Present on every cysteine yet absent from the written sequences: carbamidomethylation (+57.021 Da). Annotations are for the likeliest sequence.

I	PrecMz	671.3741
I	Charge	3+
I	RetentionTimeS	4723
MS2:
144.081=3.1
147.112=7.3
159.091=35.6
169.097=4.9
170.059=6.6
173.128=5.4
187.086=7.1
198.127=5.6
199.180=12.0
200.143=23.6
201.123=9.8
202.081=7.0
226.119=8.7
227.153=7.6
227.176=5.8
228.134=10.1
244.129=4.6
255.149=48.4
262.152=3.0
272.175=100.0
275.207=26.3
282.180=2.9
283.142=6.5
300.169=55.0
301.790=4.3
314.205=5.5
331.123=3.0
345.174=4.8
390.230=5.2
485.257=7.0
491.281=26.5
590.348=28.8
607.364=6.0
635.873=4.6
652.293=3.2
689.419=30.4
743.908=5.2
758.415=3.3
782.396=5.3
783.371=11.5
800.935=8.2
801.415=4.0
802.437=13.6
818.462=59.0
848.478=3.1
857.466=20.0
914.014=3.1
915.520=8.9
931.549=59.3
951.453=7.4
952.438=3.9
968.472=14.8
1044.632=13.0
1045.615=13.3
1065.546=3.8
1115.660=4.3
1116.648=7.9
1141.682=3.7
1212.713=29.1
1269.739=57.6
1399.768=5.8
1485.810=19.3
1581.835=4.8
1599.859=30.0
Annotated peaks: 147.112: y1 +K; 275.207: y2 +K; 390.230: y3 +D; 491.281: y4 +T; 590.348: y5 +V; 689.419: y6 +V; 818.462: y7 +E; 931.549: y8 +L; 1044.632: y9 +L; 1115.660: y10 +A; 1212.713: y11 +P; 1269.739: y12 +G; 1485.810: y14 +SE; 1599.859: y15 +N; 300.169: b2 +WL; 968.472: b9; 1581.835: y15-H2O; 783.371: b7-NH3; 951.453: b9-NH3; 272.175: a2; 169.097: PA internal; 173.128: VT-CO internal; 199.180: LI-CO internal; 201.123: VT internal; 202.081: NS internal; 226.119: GPA internal; 227.176: LI internal; 228.134: IN internal; 244.129: DK internal; 282.180: PAL internal; 331.123: NSE internal; 345.174: TDK internal; 159.091: imm. W
Top hit: WLINSEGPALLEVVTDKK (0.99)
Calculated monoisotopic mass: 2011.0990 Da | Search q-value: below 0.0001 | Protein match: Acetolactate synthase (SMACR_01814, A0A8S9A3I5) | Residues: 632-649 | Observed mass: 2011.100 Da

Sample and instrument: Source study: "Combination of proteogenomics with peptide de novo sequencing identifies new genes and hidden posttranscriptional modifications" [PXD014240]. The sample was taken from Sordaria macrospora. Conditions of this sample: strain: R19027 (wild type); genotype: wild type; genome: PRJNA391581; material: mycelium; time: 7 days; medium: BMM liquid medium; method: trypsin digestion, pH 8. The proteins were cleaved with trypsin.